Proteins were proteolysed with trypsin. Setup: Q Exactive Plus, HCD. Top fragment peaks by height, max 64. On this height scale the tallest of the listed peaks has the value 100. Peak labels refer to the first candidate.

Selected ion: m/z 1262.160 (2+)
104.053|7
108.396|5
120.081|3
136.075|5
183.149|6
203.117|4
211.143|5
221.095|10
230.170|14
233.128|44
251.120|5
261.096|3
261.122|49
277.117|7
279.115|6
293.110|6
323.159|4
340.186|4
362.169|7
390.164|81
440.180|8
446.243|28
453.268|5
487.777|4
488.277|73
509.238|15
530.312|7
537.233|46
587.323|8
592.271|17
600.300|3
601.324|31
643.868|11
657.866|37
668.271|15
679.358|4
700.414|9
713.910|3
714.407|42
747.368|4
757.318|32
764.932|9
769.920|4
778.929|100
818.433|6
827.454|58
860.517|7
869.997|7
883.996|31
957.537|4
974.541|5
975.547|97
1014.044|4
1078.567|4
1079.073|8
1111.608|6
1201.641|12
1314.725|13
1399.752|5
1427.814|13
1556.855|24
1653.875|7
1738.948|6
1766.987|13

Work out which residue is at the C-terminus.
Alanine (A).

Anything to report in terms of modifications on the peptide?
Modified: yes (a TMT 6/10/11-plex tag on the N-terminus, deamidation on N2 and a TMT 6/10/11-plex tag on K4).

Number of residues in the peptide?
Length: 18 residues.

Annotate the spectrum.
221.095 = y2 +MA; 757.318 = y6; 446.243 = b2 +[TMT6plex]-TN[Deamidated]; 860.517 = b4 +GK[TMT6plex]; 975.547 = b5 +D; 1201.641 = b7 +PE; 1314.725 = b8 +L; 1427.814 = b9 +L; 714.407 = b9++; 1556.855 = b10 +E; 778.929 = b10++; 827.454 = b11++ +P; 1766.987 = b12 +I; 883.996 = b12++; 1078.567 = b15++ +PYE; 957.537 = b5-H2O; 769.920 = b10-H2O++; 183.149 = internal-PI-CO; 211.143 = internal-PI; 233.128 = internal-PY-CO; 251.120 = internal-FM-CO; 261.122 = internal-PY; 277.117 = internal-EF; 279.115 = internal-FM; 293.110 = internal-YE; 340.186 = internal-PEL; 390.164 = internal-PYE; 440.180 = internal-YEF; 453.268 = internal-PELL; 530.312 = internal-N[Deamidated]GK[TMT6plex]; 537.233 = internal-PYEF; 600.300 = internal-PIPYE; 668.271 = internal-PYEFM; 679.358 = internal-PELLEP; 747.368 = internal-PIPYEF; 104.053 = Imm-M; 120.081 = Imm-F; 136.075 = Imm-Y; 230.170 = cleaved tag; 1079.073 = b15++ isotope

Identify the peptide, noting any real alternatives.
  [TMT6plex]-TN[Deamidated]GK[TMT6plex]DPELLEPIPYEFMA 98%

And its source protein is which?
Large ribosomal subunit protein eL21 (RPL21, R4GIQ2), residues 143 to 160.

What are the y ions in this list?
y2 and y6.

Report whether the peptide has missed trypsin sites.
1, namely after K4.